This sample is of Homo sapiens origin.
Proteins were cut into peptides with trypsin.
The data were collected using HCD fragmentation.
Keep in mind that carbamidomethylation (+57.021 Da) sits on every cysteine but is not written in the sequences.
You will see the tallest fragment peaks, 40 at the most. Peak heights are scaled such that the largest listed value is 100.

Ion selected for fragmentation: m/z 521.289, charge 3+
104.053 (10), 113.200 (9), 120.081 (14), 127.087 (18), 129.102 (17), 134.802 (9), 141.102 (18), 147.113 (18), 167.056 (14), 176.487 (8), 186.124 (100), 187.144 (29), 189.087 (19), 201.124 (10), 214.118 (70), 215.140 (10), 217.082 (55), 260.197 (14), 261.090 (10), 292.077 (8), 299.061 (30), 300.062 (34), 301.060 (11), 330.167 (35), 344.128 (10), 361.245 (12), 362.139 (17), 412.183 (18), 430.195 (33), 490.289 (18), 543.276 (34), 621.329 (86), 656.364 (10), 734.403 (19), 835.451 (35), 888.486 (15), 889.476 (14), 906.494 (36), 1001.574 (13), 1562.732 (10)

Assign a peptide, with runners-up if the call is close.
NVSEIIATIMETLK
Confidence: almost certain

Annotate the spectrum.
{"186.124": "a2", "621.329": "y5", "214.118": "b2", "217.082": "internal-SE", "906.494": "y8", "835.451": "y7", "330.167": "internal-SEI", "543.276": "b5", "430.195": "b4", "187.144": "internal-TI-CO", "189.087": "internal-SE-CO", "734.403": "y6", "412.183": "b4-H2O", "490.289": "y4", "147.113": "y1", "362.139": "internal-MET", "129.102": "y1-H2O", "888.486": "y8-H2O", "889.476": "y8-NH3", "260.197": "y2", "1001.574": "y9-H2O", "361.245": "y3", "656.364": "b6", "104.053": "Imm-M", "261.090": "internal-ME", "344.128": "internal-MET-H2O", "215.140": "internal-TI"}

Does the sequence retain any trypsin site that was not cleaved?
Zero missed sites.